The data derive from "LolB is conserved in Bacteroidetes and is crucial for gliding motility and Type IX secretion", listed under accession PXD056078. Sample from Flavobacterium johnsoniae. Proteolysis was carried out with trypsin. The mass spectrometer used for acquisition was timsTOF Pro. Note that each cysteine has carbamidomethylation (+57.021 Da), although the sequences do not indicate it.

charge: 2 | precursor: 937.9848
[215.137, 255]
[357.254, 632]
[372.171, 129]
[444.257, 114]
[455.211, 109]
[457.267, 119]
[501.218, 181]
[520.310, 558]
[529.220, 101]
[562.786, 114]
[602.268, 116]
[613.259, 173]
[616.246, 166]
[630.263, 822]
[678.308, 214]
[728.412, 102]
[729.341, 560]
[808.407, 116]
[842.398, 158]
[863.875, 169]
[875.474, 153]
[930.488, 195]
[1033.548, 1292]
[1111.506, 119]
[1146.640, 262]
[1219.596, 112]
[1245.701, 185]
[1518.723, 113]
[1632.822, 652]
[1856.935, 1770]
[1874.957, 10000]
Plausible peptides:
#1 EIEEEVLGTFAHYPIK - 70%
#2 EIEEEVLGTFAHYPLK - 30%
The I/L forms fit the peaks equally well.
Neutral mass: 1873.955 Da
Fragment ions (top candidate): {"precursor": 1874.96, "y9": 1033.55, "b5": 630.26, "y14": 1632.82, "y3": 357.25, "b6": 729.34, "y4": 520.31, "y10": 1146.64, "a2": 215.14, "y11": 1245.70, "b4": 501.22, "b7": 842.40, "y7": 875.47, "b3": 372.17, "y14-17(2+)": 808.41, "a5": 602.27, "b13": 1518.72, "y6": 728.41}